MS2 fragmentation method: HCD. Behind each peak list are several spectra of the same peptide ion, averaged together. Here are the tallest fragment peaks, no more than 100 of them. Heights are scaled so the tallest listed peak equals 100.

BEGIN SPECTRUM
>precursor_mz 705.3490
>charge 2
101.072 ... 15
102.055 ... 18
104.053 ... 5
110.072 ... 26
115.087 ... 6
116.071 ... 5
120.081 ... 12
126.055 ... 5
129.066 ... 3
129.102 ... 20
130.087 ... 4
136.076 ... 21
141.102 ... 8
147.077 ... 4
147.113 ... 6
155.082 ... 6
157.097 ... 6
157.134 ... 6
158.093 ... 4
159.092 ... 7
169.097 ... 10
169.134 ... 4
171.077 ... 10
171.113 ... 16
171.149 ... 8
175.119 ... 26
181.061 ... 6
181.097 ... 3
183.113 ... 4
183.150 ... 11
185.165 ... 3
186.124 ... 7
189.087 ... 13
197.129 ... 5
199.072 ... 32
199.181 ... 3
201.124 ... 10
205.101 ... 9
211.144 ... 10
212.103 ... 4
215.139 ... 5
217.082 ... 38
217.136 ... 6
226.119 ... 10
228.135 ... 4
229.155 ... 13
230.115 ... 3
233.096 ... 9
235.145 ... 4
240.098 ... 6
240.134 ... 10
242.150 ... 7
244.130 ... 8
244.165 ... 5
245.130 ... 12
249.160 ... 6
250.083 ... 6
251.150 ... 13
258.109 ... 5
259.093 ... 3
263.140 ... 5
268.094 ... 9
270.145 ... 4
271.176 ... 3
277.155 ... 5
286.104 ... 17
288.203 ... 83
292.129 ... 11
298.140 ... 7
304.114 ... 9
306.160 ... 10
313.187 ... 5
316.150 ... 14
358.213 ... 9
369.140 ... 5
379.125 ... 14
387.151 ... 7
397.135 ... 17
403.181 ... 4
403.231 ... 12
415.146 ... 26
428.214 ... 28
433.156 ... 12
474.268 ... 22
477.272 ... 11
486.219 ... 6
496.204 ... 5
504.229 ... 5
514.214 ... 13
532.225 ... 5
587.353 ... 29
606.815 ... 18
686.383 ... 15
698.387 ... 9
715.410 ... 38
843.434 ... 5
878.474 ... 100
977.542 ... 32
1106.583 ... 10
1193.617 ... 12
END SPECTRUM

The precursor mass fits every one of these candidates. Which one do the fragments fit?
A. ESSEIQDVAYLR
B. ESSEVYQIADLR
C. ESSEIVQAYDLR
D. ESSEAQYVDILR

B, namely ESSEVYQIADLR. Count of matched b and y ions: 8 for A, 15 for B, 9 for C and 8 for D.

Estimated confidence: confident
Explained peaks:
immonium Q	101.072
a1+	102.055
immonium Y	136.076
y1-NH3+	158.093
y1+	175.119
a2+	189.087
b2-H2O+	199.072
b2+	217.082
internal VY-CO	235.145
internal QI	242.150
internal VY	263.140
y2-NH3+	271.176
b3-H2O+	286.104
y2+	288.203
internal YQ	292.129
internal SEV-H2O	298.140
b3+	304.114
internal QIA	313.187
internal SEV	316.150
y6++	358.213
internal SSEV	403.181
y3+	403.231
b4-H2O+	415.146
internal QIAD	428.214
b4+	433.156
y4+	474.268
a5+	504.229
b5-H2O+	514.214
b5+	532.225
y5+	587.353
y6-NH3+	698.387
y6+	715.410
y7+	878.474
y8+	977.542
y9+	1106.583
y10+	1193.617